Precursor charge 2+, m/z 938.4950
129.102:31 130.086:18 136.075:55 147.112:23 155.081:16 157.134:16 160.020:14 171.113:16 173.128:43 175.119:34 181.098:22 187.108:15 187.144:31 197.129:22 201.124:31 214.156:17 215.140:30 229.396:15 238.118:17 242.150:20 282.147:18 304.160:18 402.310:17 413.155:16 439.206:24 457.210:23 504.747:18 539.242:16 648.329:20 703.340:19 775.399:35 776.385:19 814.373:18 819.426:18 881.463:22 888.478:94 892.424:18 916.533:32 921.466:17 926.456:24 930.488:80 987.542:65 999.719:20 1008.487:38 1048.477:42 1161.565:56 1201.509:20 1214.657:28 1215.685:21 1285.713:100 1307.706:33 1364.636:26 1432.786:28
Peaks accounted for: 175.119 y1 +R, 304.160 y2 +E, 775.399 y6, 888.478 y7 +L, 987.542 y8 +V, 1214.657 y10 +NL, 1285.713 y11 +A, 1432.786 y12 +F, 201.124 b2 +SI, 173.128 a2
Candidate peptides:
  SIDQFANLVLQETIER, confident
Modified residues: none; Monoisotopic mass: 1874.9738 Da; Explained intensity: 31%; Backbone bonds with an ion: 9 of 15; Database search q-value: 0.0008; Protein: U6 snRNA-associated Sm-like protein LSm1 (LSM1, A7RYM0); Location: 34-49; Precursor neutral mass: 1874.975 Da; Order not shown by the fragments: S1-I2, D3-Q4, N7-L8, Q11-I14

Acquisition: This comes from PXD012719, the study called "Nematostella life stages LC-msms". The sample was prepared from Nematostella vectensis. Digest: trypsin. These spectra were measured on Q Exactive. Fragment m/z values are singly charged equivalents where a charge could be assigned, and as recorded otherwise.